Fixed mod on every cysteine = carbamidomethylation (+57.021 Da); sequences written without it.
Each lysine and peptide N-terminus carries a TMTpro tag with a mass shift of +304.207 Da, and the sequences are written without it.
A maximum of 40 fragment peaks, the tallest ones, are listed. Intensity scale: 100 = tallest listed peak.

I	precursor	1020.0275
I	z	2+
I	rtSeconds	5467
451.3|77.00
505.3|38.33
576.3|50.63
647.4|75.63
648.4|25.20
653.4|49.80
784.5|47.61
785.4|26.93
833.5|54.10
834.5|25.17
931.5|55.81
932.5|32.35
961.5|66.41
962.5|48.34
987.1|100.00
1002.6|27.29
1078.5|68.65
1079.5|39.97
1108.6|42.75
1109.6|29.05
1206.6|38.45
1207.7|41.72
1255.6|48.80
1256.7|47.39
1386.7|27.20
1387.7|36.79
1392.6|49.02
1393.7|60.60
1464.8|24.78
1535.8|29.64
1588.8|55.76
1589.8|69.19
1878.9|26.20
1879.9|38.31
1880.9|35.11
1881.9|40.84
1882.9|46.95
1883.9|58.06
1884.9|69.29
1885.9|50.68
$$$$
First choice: AEAAWQFFMSDK - very strong, 99%
Mods: only the fixed ones
Monoisotopic mass: 2038.0479 Da
Precursor mass error: -3.7 ppm
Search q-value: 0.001
Taxon: Homo sapiens
Precursor neutral mass: 2038.040 Da
Assigned peaks: {"y1": 451.3, "b2": 505.3, "b3": 576.3, "b4": 647.4, "b4 iso1": 648.4, "y3": 653.4, "y4": 784.5, "y4 iso1": 785.4, "b5": 833.5, "b5 iso1": 834.5, "y5": 931.5, "y5 iso1": 932.5, "b6": 961.5, "b6 iso1": 962.5, "y6": 1078.5, "y6 iso1": 1079.5, "b7": 1108.6, "b7 iso1": 1109.6, "y7": 1206.6, "b8": 1255.6, "b8 iso1": 1256.7, "b9": 1386.7, "y8": 1392.6, "b11": 1588.8}

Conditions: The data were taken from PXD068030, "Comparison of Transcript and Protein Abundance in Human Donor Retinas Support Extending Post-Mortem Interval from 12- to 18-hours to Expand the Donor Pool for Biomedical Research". The sample derives from Homo sapiens. The sample: material: retina (macular punch inferior to fovea); mixed in multiplex: post-mortem interval 12 h and 18 h, 7 donors; fraction: high pH fraction 33% acetonitrile. The sample was digested using trypsin. Data were collected with CID fragmentation on Orbitrap Eclipse. Fragment masses are of low resolution, good to about 0.5 m/z.